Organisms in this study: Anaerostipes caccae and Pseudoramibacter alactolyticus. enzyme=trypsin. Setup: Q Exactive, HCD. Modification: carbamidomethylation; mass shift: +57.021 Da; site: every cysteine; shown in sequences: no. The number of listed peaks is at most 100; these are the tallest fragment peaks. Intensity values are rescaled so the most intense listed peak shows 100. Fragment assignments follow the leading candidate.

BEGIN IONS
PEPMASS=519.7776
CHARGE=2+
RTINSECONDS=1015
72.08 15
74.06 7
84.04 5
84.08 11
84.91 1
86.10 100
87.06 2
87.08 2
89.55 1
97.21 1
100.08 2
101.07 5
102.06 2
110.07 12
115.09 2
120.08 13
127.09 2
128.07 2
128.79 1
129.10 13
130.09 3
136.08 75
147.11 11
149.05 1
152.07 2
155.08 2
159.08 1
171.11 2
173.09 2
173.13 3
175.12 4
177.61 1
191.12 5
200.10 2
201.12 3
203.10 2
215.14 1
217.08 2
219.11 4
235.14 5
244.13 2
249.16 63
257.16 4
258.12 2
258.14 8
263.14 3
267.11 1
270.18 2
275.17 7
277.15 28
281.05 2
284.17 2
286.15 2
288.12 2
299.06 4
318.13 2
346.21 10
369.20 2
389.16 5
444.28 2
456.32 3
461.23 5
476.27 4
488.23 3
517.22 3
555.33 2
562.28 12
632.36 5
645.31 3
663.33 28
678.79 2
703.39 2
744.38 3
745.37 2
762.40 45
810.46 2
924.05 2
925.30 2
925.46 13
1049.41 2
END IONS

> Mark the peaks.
[(147.11, "y1"), (275.17, "y2"), (346.21, "y3"), (461.23, "y4"), (562.28, "y5"), (663.33, "y6"), (762.40, "y7"), (925.46, "y8"), (277.15, "b2"), (129.10, "y1-H2O"), (130.09, "y1-NH3"), (257.16, "y2-H2O"), (258.14, "y2-NH3"), (645.31, "y6-H2O"), (744.38, "y7-H2O"), (745.37, "y7-NH3"), (249.16, "a2"), (173.13, "internal VT-CO"), (200.10, "internal AQ"), (201.12, "internal VT"), (203.10, "internal TT"), (217.08, "internal TD"), (235.14, "internal YV-CO"), (263.14, "internal YV"), (288.12, "internal TDA"), (318.13, "internal TTD"), (389.16, "internal TTDA"), (72.08, "immonium V"), (74.06, "immonium T"), (84.04, "immonium Q-NH3"), (84.08, "immonium K-NH3"), (86.10, "immonium L/I"), (101.07, "immonium Q"), (136.08, "immonium Y")]

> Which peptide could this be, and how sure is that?
IYVTTDAQK
Match probability: 99%